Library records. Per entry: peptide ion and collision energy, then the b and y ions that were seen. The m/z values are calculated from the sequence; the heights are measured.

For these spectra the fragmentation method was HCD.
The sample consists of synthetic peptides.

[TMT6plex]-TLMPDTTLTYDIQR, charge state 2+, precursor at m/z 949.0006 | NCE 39
444.302(1000) b_2
416.262(850) y_3
331.218(800) b_1
575.342(640) b_3
175.119(410) y_1
1322.659(370) y_11
1110.579(300) y_9
787.422(210) b_5
303.178(90) y_2
1453.699(90) y_12
989.518(80) b_7
531.289(70) y_4
795.400(60) y_6
888.470(60) b_6
1566.783(60) y_13
694.352(50) y_5
908.484(50) y_7
1481.740(50) b_11
1009.531(40) y_8
1225.606(40) y_10
1102.602(30) b_8
1203.649(20) b_9
1722.882(10) b_13

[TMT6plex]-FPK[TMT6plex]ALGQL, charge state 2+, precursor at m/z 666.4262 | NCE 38
377.239(1000) b_1
955.614(970) y_7
600.879(650) b_7 2+
508.339(600) b_5 2+
451.797(480) b_4 2+
536.850(390) b_6 2+
858.561(150) y_6
478.311(60) y_7 2+
831.549(40) b_3
902.586(40) b_4
260.160(30) y_2
317.182(30) y_3
474.291(30) b_2
1015.670(30) b_5
1072.692(30) b_6
501.303(10) y_5

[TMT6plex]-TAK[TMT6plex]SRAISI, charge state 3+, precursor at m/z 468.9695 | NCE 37
219.134(1000) y_2
380.260(862) b_3 2+
132.102(517) y_1
423.776(448) b_4 2+
537.845(379) y_8 2+
331.218(207) b_1
502.327(207) y_7 2+
501.827(138) b_5 2+
537.345(138) b_6 2+
646.388(138) y_6
593.887(69) b_7 2+
637.403(69) b_8 2+
332.218(34) y_3

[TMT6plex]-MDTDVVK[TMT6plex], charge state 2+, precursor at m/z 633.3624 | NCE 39
692.312(1000) b_4
376.276(770) y_1
476.238(710) b_2
574.413(570) y_3
475.344(390) y_2
791.381(380) b_5
790.487(320) y_5
890.449(250) b_6
361.211(240) b_1
905.514(200) y_6
689.440(130) y_4
577.285(90) b_3